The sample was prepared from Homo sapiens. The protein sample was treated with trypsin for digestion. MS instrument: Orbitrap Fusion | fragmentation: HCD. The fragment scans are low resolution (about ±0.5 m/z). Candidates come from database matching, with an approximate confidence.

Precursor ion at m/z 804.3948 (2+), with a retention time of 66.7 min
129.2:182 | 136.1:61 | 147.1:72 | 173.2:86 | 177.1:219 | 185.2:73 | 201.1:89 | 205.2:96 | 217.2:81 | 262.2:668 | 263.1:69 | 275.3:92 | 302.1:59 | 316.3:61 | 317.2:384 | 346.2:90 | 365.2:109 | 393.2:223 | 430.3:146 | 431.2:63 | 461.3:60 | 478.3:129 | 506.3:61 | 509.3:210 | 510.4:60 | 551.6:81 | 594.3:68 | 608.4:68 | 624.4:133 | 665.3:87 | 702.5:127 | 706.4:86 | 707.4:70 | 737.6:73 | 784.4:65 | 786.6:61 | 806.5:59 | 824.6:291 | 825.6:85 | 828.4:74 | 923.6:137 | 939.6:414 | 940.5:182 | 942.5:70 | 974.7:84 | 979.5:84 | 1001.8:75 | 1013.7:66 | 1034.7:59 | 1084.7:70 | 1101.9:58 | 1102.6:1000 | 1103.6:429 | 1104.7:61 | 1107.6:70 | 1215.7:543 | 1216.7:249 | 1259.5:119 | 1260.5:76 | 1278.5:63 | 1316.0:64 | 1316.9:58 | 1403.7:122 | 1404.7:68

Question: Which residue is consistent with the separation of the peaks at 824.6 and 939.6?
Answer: The distance between the peaks is 115.0, which fits the residue mass of aspartate (D), 115.0.

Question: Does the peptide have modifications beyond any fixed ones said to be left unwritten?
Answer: The answer is no.

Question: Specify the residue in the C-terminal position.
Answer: K (lysine).

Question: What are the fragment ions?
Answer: 147.1 y1+ | 275.3 y2+ | 346.2 y3+ | 509.3 y4+ | 624.4 y5+ | 737.6 y6+ | 824.6 y7+ | 939.6 y8+ | 1102.6 y9+ | 1215.7 y10+ | 608.4 y10++ | 1403.7 y12+ | 702.5 y12++ | 205.2 b2+ | 262.2 b3+ | 393.2 b4+ | 506.3 b5+ | 784.4 b7+ | 129.2 y1-H2O+ | 806.5 y7-H2O+ | 461.3 y8-H2O++ | 1084.7 y9-H2O+ | 177.1 a2+ | 365.2 a4+ | 478.3 a5+ | 136.1 Imm-Y | 510.4 y4+ iso1 | 825.6 y7+ iso1 | 940.5 y8+ iso1 | 1103.6 y9+ iso1 | 1216.7 y10+ iso1 | 1404.7 y12+ iso1

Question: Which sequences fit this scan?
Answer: GFGMIYDSLDYAKK
Certainty: 0.99